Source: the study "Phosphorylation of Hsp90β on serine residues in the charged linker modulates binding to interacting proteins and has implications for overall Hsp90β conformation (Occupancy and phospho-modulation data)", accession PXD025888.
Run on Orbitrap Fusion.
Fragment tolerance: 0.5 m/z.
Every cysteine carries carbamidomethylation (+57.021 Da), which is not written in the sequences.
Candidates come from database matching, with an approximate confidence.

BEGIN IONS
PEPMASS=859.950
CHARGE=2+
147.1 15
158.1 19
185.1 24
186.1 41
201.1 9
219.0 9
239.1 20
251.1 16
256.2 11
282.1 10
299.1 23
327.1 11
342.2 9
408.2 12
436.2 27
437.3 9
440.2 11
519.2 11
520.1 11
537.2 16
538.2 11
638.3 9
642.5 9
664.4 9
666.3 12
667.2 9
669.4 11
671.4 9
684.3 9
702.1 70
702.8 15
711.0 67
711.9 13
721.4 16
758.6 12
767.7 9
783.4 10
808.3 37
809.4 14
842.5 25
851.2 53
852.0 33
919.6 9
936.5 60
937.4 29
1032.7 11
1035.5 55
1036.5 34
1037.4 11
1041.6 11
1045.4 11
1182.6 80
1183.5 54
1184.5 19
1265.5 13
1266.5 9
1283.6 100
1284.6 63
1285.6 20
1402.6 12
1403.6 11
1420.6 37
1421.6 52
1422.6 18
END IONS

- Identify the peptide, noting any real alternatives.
  NAIHTFVQSGSHLAAR(+10.01)
Est. probability: 0.99

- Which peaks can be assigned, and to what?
  158.1 (a2), 185.1 (y1), 186.1 (b2), 239.1 (y2-NH3), 256.2 (y2), 282.1 (b3-NH3), 299.1 (b3), 327.1 (y3), 408.2 (a4), 436.2 (b4), 437.3 (b4 isotope), 440.2 (y4), 519.2 (b5-H2O), 537.2 (b5), 642.5 (y12++), 664.4 (y6), 666.3 (b6-H2O), 684.3 (b6), 711.0 (y13++), 721.4 (y7), 783.4 (b7), 808.3 (y8), 809.4 (y8 isotope), 851.2 (prec-H2O++), 936.5 (y9), 937.4 (y9 isotope), 1035.5 (y10), 1036.5 (y10 isotope), 1182.6 (y11), 1183.5 (y11 isotope), 1283.6 (y12), 1284.6 (y12 isotope), 1402.6 (y13-H2O), 1403.6 (y13-H2O isotope), 1420.6 (y13)

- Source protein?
  Catalase (CAT, P04040), residues 507 to 522.